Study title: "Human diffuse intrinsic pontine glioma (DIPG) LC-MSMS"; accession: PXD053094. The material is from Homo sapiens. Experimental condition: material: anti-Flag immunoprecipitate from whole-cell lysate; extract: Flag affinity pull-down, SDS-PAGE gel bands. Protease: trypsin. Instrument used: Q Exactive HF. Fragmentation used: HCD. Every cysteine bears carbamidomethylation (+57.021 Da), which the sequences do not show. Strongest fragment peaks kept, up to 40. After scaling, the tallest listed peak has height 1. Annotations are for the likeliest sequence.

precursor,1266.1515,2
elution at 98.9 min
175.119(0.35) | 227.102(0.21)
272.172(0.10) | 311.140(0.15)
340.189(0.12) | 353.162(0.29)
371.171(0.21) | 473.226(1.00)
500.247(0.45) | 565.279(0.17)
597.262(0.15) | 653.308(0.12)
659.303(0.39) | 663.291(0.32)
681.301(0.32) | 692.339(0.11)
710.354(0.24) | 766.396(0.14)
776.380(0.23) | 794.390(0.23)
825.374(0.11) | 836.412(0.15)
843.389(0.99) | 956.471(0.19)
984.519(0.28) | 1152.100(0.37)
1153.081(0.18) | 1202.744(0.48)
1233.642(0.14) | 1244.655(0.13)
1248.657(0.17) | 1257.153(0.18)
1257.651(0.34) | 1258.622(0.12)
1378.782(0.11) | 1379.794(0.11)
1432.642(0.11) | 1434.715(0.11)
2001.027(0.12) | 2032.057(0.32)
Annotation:
| m/z | ion |
|---|---|
| 175.119 | y1 +R |
| 2032.057 | y18 |
| 1152.100 | y20²⁺ +RD |
| 500.247 | b4 |
| 2001.027 | b18 |
| 794.390 | b8-H2O |
| 1257.153 | prec-H2O²⁺ |
| 1257.651 | prec-NH3²⁺ |
Candidate peptides: {"LDRDPASGTALQEISFWLNLER": 0.60}
Measured neutral mass: 2530.288 Da